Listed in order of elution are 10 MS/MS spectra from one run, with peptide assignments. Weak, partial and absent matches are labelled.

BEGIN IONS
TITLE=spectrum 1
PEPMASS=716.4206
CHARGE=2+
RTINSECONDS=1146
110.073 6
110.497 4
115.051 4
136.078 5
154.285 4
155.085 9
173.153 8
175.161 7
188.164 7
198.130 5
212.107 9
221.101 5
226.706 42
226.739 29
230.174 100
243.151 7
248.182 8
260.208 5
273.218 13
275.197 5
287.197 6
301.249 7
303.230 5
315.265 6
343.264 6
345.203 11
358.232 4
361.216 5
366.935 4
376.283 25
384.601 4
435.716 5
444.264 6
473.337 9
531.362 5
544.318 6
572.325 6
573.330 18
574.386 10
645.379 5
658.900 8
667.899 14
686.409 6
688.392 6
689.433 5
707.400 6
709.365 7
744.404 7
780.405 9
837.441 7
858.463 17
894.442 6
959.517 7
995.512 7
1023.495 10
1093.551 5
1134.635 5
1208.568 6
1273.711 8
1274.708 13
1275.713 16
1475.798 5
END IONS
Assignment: (tmt)-DVELGDTK(tmt)P, 95%
Modified residues: a TMT 6/10/11-plex tag on the N-terminus and a TMT 6/10/11-plex tag on K8
Formula: C57[13C]8H108N12[15N]2O21
Precursor error: +17.0 ppm
Cleavages seen: 8 of 8
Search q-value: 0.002
Order not fixed by the main ion series: none
Assignments: intact tag (230.174) | b3 (573.330) | b6 (858.463) | b1 (345.203) | y3 (574.386) | y2 (473.337) | b8^2 (658.900) | b7 (959.517) | prec-H2O^2 (707.400) | y8^2 (544.318) | b2 (444.264) | b4 (686.409) | y4 (689.433)

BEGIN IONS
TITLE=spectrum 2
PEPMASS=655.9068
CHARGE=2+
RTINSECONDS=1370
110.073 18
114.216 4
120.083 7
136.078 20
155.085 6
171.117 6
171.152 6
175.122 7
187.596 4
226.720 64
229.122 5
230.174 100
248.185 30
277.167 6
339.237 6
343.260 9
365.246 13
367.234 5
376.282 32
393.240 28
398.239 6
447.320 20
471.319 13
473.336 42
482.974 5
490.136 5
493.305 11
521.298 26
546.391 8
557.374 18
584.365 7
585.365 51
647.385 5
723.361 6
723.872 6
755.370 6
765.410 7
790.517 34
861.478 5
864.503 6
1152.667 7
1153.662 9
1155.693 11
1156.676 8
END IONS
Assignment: (tmt)-YQPFVAK(tmt), 90%
Modified residues: a TMT 6/10/11-plex tag on the N-terminus and a TMT 6/10/11-plex tag on K7
Formula: C58[13C]8H101N11[15N]2O14
Precursor error: +14.5 ppm
Cleavages seen: 5 of 6
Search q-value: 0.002
Order not fixed by the main ion series: P3-F4
Assignments: intact tag (230.174) | y5 (790.517) | y1 (376.282) | b1 (393.240) | b2 (521.298) | y2 (447.320) | imm(Y) (136.078) | a1 (365.246) | a2 (493.305) | y3 (546.391) | imm(F) (120.083) | b5 (864.503)

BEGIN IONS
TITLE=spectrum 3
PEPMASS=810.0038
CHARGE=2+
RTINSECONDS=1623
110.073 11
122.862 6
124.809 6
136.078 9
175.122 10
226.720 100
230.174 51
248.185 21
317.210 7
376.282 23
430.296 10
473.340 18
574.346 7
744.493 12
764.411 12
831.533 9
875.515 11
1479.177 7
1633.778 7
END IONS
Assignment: (tmt)-SLSGTLSPSLAK(tmt), 98%
Modified residues: a TMT 6/10/11-plex tag on the N-terminus and a TMT 6/10/11-plex tag on K12
Formula: C66[13C]8H129N15[15N]2O22
Precursor error: +13.8 ppm
Cleavages seen: 6 of 11
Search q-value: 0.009
Order not fixed by the main ion series: S3-G4, T5-L6, P8-A11
Assignments: intact tag (230.174) | y1 (376.282) | y5 (744.493) | b7 (875.515) | b2 (430.296) | y6 (831.533) | b4 (574.346) | b1 (317.210)

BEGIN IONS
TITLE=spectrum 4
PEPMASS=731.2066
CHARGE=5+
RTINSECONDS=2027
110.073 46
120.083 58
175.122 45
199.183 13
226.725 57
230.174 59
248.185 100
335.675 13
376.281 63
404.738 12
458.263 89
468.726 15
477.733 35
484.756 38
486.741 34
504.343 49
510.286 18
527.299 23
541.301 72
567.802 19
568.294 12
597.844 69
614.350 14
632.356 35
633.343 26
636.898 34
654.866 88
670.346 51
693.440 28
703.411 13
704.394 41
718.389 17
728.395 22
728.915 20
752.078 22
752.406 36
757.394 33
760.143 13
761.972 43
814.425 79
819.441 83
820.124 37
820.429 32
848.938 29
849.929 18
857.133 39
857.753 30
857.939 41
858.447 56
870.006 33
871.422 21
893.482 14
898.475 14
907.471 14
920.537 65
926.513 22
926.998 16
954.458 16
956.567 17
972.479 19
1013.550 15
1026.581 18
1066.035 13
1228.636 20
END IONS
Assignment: unidentified

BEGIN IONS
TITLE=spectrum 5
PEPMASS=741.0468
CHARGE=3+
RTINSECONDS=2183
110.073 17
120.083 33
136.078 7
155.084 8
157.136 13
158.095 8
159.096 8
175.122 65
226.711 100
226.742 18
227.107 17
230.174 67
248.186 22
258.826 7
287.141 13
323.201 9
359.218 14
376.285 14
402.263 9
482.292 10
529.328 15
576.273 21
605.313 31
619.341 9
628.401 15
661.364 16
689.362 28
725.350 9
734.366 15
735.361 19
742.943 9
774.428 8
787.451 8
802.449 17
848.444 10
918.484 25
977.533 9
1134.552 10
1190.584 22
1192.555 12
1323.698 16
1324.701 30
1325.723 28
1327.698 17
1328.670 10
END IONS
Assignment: (tmt)-EC(cam)GILTDDGIAIEGPEFR, 95%
Modified residues: a TMT 6/10/11-plex tag on the N-terminus and carbamidomethylation on C2
Formula: C93[13C]4H154N23[15N]O33S
Precursor error: +11.3 ppm
Cleavages seen: 9 of 17
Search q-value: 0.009
Order not fixed by the main ion series: C2-G3, T6-G9, A11-I12, G14-F17
Assignments: intact tag (230.174) | y1 (175.122) | imm(F) (120.083) | y5 (605.313) | b4 (689.362) | y8 (918.484) | b9 (1190.584) | b3 (576.273) | b5 (802.449) | a4 (661.364) | y6 (734.366) | b1 (359.218) | y1-NH3 (158.095)

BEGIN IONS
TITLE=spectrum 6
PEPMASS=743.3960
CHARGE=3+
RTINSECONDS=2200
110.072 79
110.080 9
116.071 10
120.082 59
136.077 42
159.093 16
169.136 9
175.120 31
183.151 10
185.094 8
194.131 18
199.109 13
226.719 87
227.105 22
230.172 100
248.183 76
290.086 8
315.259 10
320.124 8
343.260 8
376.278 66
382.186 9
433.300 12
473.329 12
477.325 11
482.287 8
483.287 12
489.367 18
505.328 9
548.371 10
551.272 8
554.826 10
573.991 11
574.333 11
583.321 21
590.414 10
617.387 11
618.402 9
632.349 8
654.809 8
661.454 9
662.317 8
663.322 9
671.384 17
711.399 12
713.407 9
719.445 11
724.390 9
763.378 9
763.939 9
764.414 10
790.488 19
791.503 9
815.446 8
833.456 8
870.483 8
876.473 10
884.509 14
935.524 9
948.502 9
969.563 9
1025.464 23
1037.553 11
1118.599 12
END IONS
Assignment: (tmt)-SGC(cam)QTFDVNSLAETLK(tmt), 95%
Modified residues: a TMT 6/10/11-plex tag on the N-terminus, carbamidomethylation on C3 and a TMT 6/10/11-plex tag on K16
Formula: C90[13C]8H160N22[15N]2O32S
Precursor error: +4.5 ppm
Cleavages seen: 8 of 15
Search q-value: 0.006
Order not fixed by the main ion series: S1-Q4, F6-D7, V8-L11
Assignments: intact tag (230.172) | y1 (376.278) | imm(F) (120.082) | b7 (1025.464) | y5 (790.488) | y2 (489.367) | y4 (719.445) | y3 (590.414) | b5 (763.378) | y11-H2O^2 (724.390) | y5 13C (791.503) | b4 (662.317)

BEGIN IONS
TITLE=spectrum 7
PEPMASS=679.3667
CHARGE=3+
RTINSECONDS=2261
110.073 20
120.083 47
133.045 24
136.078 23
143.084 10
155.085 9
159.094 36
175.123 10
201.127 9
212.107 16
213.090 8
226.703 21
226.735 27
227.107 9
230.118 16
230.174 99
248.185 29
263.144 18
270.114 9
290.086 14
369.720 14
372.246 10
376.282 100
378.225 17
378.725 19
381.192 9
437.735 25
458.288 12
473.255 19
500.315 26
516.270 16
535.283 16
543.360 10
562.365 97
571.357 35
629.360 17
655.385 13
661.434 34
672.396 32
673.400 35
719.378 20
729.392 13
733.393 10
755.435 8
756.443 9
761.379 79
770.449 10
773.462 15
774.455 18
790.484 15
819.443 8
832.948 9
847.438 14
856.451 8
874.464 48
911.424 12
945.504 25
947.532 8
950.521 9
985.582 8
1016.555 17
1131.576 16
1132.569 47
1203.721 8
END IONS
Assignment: (tmt)-IDLSSSSTAFSGYDK(tmt), 85%
Modified residues: a TMT 6/10/11-plex tag on the N-terminus and a TMT 6/10/11-plex tag on K15
Formula: C84[13C]8H144N18[15N]2O31
Precursor error: +13.1 ppm
Cleavages seen: 4 of 14
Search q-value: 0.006
Order not fixed by the main ion series: I1-D2, L3-T8, F10-D14
Assignments: y1 (376.282) | intact tag (230.174) | imm(F) (120.083) | y6 (945.504) | imm(Y) (136.078) | y6^2 (473.255) | y7 (1016.555) | b2 (458.288)

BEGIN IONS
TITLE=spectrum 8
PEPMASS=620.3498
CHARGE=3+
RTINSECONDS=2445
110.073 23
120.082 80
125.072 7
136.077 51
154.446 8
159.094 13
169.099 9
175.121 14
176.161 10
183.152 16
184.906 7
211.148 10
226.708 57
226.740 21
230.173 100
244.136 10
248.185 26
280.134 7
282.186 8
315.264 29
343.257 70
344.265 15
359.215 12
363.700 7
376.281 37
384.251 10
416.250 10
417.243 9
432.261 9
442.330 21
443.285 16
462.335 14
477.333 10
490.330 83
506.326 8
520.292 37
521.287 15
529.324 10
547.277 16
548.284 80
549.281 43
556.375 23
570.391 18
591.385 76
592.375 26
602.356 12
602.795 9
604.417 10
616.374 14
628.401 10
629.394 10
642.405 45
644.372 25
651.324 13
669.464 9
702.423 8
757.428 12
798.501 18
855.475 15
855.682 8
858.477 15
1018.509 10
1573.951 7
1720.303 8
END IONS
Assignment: not identified

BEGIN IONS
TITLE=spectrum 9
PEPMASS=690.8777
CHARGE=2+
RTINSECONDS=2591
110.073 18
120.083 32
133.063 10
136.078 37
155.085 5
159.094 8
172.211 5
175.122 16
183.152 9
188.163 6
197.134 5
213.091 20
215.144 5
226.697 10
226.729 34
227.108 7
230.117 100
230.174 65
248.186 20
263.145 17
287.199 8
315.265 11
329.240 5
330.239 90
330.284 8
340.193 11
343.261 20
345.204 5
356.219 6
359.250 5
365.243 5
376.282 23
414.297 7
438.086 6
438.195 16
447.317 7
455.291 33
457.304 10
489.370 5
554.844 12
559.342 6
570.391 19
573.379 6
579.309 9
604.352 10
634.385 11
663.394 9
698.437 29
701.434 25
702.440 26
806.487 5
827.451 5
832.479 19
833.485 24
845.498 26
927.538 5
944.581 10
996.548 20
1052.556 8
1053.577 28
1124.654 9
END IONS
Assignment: no peptide assigned

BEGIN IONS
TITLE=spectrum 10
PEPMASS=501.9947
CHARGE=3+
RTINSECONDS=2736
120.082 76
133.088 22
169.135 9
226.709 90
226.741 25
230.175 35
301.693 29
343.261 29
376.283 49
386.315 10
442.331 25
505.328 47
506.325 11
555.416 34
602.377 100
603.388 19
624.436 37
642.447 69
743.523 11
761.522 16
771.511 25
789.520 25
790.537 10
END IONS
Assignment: (tmt)-LVLSFIPEK(tmt), 99%
Modified residues: a TMT 6/10/11-plex tag on the N-terminus and a TMT 6/10/11-plex tag on K9
Formula: C67[13C]8H124N12[15N]2O17
Precursor error: +9.6 ppm
Cleavages seen: 8 of 8
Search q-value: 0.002
Order not fixed by the main ion series: none
Assignments: y3 (602.377) | imm(F) (120.082) | b4 (642.447) | y1 (376.283) | y2 (505.328) | b4-H2O (624.436) | intact tag (230.175) | b3 (555.416) | b1 (343.261) | y3^2 (301.693) | b2 (442.331) | b5-H2O (771.511) | b5 (789.520) | y3 13C (603.388) | a5 (761.522) | y2 13C (506.325) | b5 13C (790.537)

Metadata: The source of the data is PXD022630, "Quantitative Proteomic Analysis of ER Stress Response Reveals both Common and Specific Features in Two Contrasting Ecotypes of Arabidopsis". Sample from Arabidopsis thaliana. Sample conditions: material: whole seedlings. The proteins had been digested by trypsin. Note that the data were acquired on Q Exactive with HCD fragmentation.